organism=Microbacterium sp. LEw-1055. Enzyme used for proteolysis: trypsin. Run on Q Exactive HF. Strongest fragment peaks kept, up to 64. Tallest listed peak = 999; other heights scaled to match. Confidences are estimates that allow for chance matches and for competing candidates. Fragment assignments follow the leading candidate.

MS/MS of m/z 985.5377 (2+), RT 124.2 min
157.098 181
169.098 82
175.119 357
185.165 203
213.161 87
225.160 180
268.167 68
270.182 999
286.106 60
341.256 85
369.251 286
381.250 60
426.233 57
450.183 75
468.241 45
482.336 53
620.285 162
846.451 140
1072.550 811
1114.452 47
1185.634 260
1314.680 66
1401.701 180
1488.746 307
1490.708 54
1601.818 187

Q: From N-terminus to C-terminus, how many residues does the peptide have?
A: Its length is 18 residues.

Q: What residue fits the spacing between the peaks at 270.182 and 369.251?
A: A gap of 99.069 fits valine (V), residue mass 99.068.

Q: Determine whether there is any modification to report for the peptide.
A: Yes, record carbamidomethylation on C16.

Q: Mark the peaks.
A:
175.12	y1
450.18	y3
620.29	y5
846.45	y7
1072.55	y9
1185.63	y10
1314.68	y11
1401.70	y12
1488.75	y13
1601.82	y14
157.10	b2
270.18	b3
369.25	b4
482.34	b5
341.26	a4
185.17	internal-VL-CO
213.16	internal-VL

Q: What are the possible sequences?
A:
- GVLVISSELPELLGIC[+57.0215]DR, 99%

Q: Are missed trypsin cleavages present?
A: No missed sites.

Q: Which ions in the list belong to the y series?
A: y1, y3, y5, y7, y9, y10, y11, y12, y13 and y14.